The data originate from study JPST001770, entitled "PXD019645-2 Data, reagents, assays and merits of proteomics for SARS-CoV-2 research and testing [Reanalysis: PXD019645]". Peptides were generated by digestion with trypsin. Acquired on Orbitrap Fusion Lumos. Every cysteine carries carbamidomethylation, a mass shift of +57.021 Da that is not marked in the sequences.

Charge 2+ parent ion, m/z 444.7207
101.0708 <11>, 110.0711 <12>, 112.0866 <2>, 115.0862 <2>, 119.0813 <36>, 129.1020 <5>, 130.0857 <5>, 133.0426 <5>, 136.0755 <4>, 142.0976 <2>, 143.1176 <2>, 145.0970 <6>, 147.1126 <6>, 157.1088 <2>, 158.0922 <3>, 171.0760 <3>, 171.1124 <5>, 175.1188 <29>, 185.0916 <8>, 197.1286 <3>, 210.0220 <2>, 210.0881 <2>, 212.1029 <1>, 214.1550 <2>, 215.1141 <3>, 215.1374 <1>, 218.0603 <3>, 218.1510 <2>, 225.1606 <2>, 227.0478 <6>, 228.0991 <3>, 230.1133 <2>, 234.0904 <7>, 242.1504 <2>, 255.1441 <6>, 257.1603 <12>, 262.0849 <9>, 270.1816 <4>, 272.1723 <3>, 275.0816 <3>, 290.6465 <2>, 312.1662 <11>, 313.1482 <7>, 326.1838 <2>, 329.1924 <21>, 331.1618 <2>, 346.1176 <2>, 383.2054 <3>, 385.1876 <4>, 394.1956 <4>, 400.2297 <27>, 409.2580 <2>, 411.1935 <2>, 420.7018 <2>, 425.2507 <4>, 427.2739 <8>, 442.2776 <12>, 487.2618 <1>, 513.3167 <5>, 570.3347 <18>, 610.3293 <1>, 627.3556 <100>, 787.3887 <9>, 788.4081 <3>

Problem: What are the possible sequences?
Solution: TCGGAIGPR [99%]

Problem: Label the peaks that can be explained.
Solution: 175.1188 is y1 +R; 272.1723 is y2 +P; 329.1924 is y3 +G; 442.2776 is y4 +I; 513.3167 is y5 +A; 257.1603 is y5^2+; 570.3347 is y6 +G; 627.3556 is y7 +G; 787.3887 is y8 +C; 394.1956 is y8^2+; 262.0849 is b2 +TC; 157.1088 is y1-18; 158.0922 is y1-17; 255.1441 is y2-17; 312.1662 is y3-17; 425.2507 is y4-17; 610.3293 is y7-17; 234.0904 is a2; 143.1176 is internal IG-28; 171.1124 is internal IG; 218.0603 is internal CG; 242.1504 is internal GAI; 275.0816 is internal CGG; 346.1176 is internal CGGA; 112.0866 is Imm-R-17; 133.0426 is Imm-C(cam)

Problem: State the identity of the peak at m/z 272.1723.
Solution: The peak at m/z 272.1723 belongs to y2, i.e. the last 2 residues (PR), charge 1+.

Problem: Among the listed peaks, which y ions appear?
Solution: y1, y2, y3, y4, y5, y6, y7 and y8.

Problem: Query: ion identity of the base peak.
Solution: Identity of m/z 627.3556: y7 - the last 7 residues (GGAIGPR), charge 1+.